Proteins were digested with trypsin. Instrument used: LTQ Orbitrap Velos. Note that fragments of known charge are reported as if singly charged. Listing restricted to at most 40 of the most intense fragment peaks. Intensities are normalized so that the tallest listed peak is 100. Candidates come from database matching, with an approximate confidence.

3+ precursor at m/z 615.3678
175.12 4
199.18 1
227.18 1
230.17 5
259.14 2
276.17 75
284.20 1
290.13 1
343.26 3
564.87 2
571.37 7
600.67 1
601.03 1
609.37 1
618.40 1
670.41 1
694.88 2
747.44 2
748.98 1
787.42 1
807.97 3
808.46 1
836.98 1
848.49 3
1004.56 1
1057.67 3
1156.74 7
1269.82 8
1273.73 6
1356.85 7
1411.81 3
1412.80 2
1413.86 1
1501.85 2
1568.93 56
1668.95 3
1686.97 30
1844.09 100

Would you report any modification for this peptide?
Yes, it bears a TMT 6/10/11-plex tag on the N-terminus and a TMT 6/10/11-plex tag on K4.

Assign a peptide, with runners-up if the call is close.
[+229.1629]-LIDK[+229.1629]EVISPDTR
Reliability: 99%
Could also be: n/a

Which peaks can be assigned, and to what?
y1 +R: 175.12
y2 +T: 276.17
y9: 1273.73
y10^2 +D: 694.88
y11 +I: 1501.85
b1 +[+229.1629]-L: 343.26
b3 +ID: 571.37
b5 +K[+229.1629]E: 1057.67
b6 +V: 1156.74
b7 +I: 1269.82
b8 +S: 1356.85
b10 +PD: 1568.93
y2-17: 259.14
b8-17^2: 670.41
parent-18^3: 609.37
parent: 1844.09
whole tag: 230.17

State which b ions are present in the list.
b1, b3, b5, b6, b7, b8 and b10.

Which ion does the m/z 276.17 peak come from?
That peak, m/z 276.17, is y2: the last 2 residues (TR), charge 1+.